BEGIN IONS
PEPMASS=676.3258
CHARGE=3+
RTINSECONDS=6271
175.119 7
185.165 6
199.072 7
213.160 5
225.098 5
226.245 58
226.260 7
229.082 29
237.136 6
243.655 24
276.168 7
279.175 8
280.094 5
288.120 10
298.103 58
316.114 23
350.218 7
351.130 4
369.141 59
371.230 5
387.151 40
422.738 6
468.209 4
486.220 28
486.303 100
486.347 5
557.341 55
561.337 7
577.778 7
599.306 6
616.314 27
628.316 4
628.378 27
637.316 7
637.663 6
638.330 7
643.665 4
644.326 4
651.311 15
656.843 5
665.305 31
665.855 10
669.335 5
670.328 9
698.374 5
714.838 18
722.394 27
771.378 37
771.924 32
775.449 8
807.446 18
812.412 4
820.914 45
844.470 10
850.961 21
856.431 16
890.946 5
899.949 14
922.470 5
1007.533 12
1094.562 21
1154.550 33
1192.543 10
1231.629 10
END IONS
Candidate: [+42.0106]-GESAVLVHSYS[+79.9663]FAAPITR [confident, 99%]
Molecular formula: C88H136N23O30P | Error: -0.3 ppm | Matched intensity: 88% | Bonds covered: 14 of 17 | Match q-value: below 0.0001 | Precursor neutral mass: 2025.956 Da
Annotation:
m/z 175.119: y1
m/z 276.168: y2
m/z 486.303: y4
m/z 243.655: y4 2+
m/z 557.341: y5
m/z 279.175: y5 2+
m/z 628.378: y6
m/z 775.449: y7
m/z 1192.543: y10
m/z 665.305: y11 2+
m/z 714.838: y12 2+
m/z 771.378: y13 2+
m/z 820.914: y14 2+
m/z 856.431: y15 2+
m/z 899.949: y16 2+
m/z 229.082: b2
m/z 316.114: b3
m/z 387.151: b4
m/z 486.220: b5
m/z 599.306: b6
m/z 698.374: b7
m/z 922.470: b9
m/z 844.470: y8-H3PO4
m/z 422.738: y8-H3PO4 2+
m/z 1007.533: y9-H3PO4
m/z 1094.562: y10-H3PO4
m/z 1231.629: y11-H3PO4
m/z 616.314: y11-H3PO4 2+
m/z 665.855: y12-H3PO4 2+
m/z 722.394: y13-H3PO4 2+
m/z 771.924: y14-H3PO4 2+
m/z 807.446: y15-H3PO4 2+
m/z 850.961: y16-H3PO4 2+
m/z 890.946: y16-H2O 2+
m/z 298.103: b3-H2O
m/z 369.141: b4-H2O
m/z 468.209: b5-H2O
m/z 1154.550: b11-H3PO4
m/z 577.778: b11-H3PO4 2+
m/z 651.311: b12-H3PO4 2+
m/z 288.120: a3
m/z 643.665: precursor-H3PO4 3+
m/z 670.328: precursor-H2O 3+
m/z 185.165: internal-VL-CO
m/z 213.160: internal-VL
m/z 225.098: internal-HS
m/z 237.136: internal-VH
m/z 350.218: internal-LVH
m/z 371.230: internal-SAVL

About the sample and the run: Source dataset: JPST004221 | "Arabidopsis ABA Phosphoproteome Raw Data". The sample is from Arabidopsis thaliana. Recorded for this sample: strain: Col-0; genotype: wild type; material: root; treatment: abscisic acid (ABA); dose: 50 µM; time: 0 min; extract: phosphopeptide enrichment (HAMMOC). Proteolysis: trypsin. The peptide ions were fragmented by HCD; the mass spectrometer was Q Exactive.